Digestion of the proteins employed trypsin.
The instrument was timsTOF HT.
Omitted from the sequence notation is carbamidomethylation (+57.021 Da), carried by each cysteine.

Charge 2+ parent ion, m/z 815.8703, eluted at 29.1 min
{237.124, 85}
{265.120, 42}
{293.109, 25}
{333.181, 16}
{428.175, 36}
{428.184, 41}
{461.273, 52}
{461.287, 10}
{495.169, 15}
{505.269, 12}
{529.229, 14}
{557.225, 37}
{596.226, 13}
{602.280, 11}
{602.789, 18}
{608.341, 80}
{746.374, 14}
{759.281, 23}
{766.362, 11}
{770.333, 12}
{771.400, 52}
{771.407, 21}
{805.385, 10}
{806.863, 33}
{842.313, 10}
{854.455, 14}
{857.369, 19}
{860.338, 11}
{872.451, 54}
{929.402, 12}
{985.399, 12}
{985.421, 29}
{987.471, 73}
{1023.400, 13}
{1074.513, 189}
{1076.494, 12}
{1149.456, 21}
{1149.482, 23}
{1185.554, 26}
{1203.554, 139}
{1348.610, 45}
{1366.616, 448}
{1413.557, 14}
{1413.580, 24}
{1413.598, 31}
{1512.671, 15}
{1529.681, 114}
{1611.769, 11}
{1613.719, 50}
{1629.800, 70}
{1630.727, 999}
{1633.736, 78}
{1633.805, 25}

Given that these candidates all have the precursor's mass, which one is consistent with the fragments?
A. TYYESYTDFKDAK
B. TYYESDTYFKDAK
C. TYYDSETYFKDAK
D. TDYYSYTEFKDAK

Result: B, TYYESDTYFKDAK.

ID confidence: 0.99
Fragment matches: 237.124 (a2), 265.120 (b2), 333.181 (y3), 428.184 (b3), 461.273 (y4), 529.229 (a4), 557.225 (b4), 602.280 (y10^2), 608.341 (y5), 759.281 (b6), 771.400 (y6), 806.863 (p-H2O^2), 842.313 (b7-H2O), 854.455 (y7-H2O), 860.338 (b7), 872.451 (y7), 987.471 (y8), 1023.400 (b8), 1074.513 (y9), 1185.554 (y10-H2O), 1203.554 (y10), 1348.610 (y11-H2O), 1366.616 (y11), 1413.580 (b11), 1512.671 (y12-NH3), 1529.681 (y12), 1630.727 (p)